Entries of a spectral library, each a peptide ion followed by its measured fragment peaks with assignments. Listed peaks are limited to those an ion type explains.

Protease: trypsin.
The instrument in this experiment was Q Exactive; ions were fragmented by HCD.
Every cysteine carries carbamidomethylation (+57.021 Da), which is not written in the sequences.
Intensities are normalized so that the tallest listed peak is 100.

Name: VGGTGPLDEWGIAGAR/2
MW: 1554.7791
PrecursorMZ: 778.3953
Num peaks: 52
127.086 6 int. GP-28
129.102 13 a2
131.081 5 int. GT-28
155.082 13 int. GP
157.097 17 b2
159.076 9 int. GT
159.090 5 imm. W
175.119 30 y1
183.149 12 int. PL-28
198.086 10 int. GGT-18
211.144 8 int. PL
214.118 18 b3
216.098 10 int. GGT
242.150 8 int. GIA
246.156 9 y2
268.165 7 int. GPL
273.119 15 int. GGTG
287.172 7 a4
297.156 19 b4-18
303.177 41 y3
313.187 8 int. IAGA
315.167 10 b4
344.193 19 a5
354.176 23 b5-18
372.189 11 b5
374.214 76 y4
383.191 11 int. GPLD
455.209 3 int. PLDE
487.300 17 y5
544.320 87 y6
564.315 13 b7-18
592.805 72 y11^2
621.317 35 y12^2
671.840 10 y13^2
679.340 7 b8-18
691.344 13 y14-18^2
697.349 9 b8
700.356 12 y14^2
719.856 14 y15-18^2
728.861 13 y15^2
730.398 83 y7
769.388 24 precursor-18^2
808.383 9 b9-18
841.428 7 y8-18
859.440 71 y8
974.467 100 y9
994.466 6 b10-18
1087.552 23 y10
1167.582 3 y11-17
1184.603 98 y11
1241.626 72 y12
1342.672 3 y13
Confidence in the match: 0.99

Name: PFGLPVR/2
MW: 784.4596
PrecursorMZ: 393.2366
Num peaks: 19
70.066 91 imm. P
72.081 20 imm. V
86.097 100 imm. L/I
112.087 2 imm. R-17
120.081 31 imm. F
143.118 3 int. GL-28
158.093 2 y1-17
169.133 3 int. PV-28
171.113 3 int. GL
175.119 19 y1
197.128 2 int. PV
217.133 26 a2
245.128 5 b2
302.149 7 b3
354.213 4 y3-17
371.240 9 y3
484.325 1 y4
541.345 23 y5
688.413 14 y6
Confidence in the match: 0.90